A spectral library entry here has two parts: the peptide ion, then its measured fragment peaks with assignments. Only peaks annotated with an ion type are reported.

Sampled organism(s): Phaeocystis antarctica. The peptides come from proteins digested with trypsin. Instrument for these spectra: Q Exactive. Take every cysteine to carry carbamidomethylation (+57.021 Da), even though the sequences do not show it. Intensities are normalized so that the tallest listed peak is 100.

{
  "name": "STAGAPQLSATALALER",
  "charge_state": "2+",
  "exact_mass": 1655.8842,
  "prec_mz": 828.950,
  "peakList": [[129.066,3,"int(AG)"],[155.081,5,"int(TA-H2O)"],[171.076,9,"b(2)-H2O"],[173.092,3,"int(TA)"],[175.119,14,"y(1)"],[189.086,5,"b(2)"],[198.123,7,"int(PQ-CO)"],[200.102,6,"int(AGA)"],[212.103,4,"int(TAG-H2O)"],[226.118,39,"int(PQ)"],[230.113,4,"int(TAG)"],[242.113,7,"b(3)-H2O"],[299.135,14,"b(4)-H2O"],[304.161,3,"y(2)"],[317.145,10,"b(4)"],[339.202,14,"int(PQL)"],[360.189,6,"a(5)"],[370.171,10,"b(5)-H2O"],[388.181,6,"b(5)"],[426.236,5,"int(PQLS)"],[488.283,7,"y(4)"],[601.366,5,"y(5)"],[626.847,6,"y(12)-NH3²⁺"],[635.362,23,"y(12)²⁺"],[672.407,8,"y(6)"],[773.451,13,"y(7)"],[844.484,14,"y(8)"],[931.519,46,"y(9)"],[1044.602,38,"y(10)"],[1172.670,10,"y(11)"],[1252.695,3,"y(12)-NH3"],[1269.714,100,"y(12)"],[1397.776,4,"y(14)"]]
}
Match probability: 99%

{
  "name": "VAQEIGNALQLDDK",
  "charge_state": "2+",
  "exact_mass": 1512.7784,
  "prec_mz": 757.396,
  "peakList": [[129.102,100,"y(1)-H2O"],[130.086,26,"y(1)-NH3"],[143.118,28,"a(2)"],[147.113,62,"y(1)"],[171.113,41,"b(2)"],[243.108,12,"int(GNA)"],[262.139,24,"y(2)"],[299.172,29,"b(3)"],[329.146,23,"int(AQE)"],[377.165,15,"y(3)"],[428.215,24,"b(4)"],[442.228,17,"int(AQEI)"],[490.250,24,"y(4)"],[618.304,16,"y(5)"],[663.336,12,"y(12)-H2O²⁺"],[731.397,22,"y(6)"],[802.422,10,"y(7)"],[916.459,11,"y(8)"],[973.494,54,"y(9)"],[1086.570,27,"y(10)"],[1215.608,14,"y(11)"]]
}
Match probability: 99%